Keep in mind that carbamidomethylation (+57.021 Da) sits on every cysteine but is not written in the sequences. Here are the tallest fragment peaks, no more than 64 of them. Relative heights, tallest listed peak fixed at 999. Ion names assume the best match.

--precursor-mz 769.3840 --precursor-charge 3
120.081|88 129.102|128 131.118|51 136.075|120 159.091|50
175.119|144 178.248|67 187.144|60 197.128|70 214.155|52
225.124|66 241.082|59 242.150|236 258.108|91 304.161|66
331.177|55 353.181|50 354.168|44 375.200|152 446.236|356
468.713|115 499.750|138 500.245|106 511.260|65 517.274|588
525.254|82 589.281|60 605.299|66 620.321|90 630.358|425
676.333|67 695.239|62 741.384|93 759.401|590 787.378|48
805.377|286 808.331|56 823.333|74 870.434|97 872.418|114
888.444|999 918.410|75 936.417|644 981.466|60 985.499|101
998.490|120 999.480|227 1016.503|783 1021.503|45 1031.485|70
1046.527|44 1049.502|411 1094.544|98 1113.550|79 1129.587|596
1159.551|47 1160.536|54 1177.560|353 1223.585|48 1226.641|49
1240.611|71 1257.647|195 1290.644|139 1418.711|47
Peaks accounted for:
175.12	y1
304.16	y2
375.20	y3
446.24	y4
517.27	y5
630.36	y6
759.40	y7
888.44	y8
1016.50	y9
1129.59	y10
1257.65	y11
605.30	b5
676.33	b6
805.38	b7
936.42	b8
468.71	b8++
1049.50	b9
525.25	b9++
1177.56	b10
589.28	b10++
1290.64	b11
1418.71	b12
500.25	y5-NH3
741.38	y7-H2O
870.43	y8-H2O
998.49	y9-H2O
999.48	y9-NH3
499.75	y9-H2O++
1240.61	y11-NH3
620.32	y11-H2O++
872.42	b8-CH4SO
918.41	b8-H2O
985.50	b9-CH4SO
1031.49	b9-H2O
1159.55	b10-H2O
1160.54	b10-NH3
1226.64	b11-CH4SO
1021.50	a9
214.16	internal-IQ-CO
242.15	internal-IQ
258.11	internal-QE
Likeliest peptide: LKSM(ox)EAEMIQLQEELAAAER (0.98)
Formula: C96H164N26O35S2
Precursor error: +0.3 ppm
Share of listed intensity explained: 85%
Bonds covered: 15 of 19
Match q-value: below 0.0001
Species: Homo sapiens
Precursor neutral mass: 2305.130 Da

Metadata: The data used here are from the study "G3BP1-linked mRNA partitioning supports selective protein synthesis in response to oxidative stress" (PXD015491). The material is from Homo sapiens. Experimental condition: strain: PC-3; material: cells; extract: streptavidin pull-down of APEX-biotinylated proteins; silac mix: light empty-vector APEX control and heavy APEX-G3BP1. Digestion: trypsin. Measured on Orbitrap Fusion Lumos (HCD).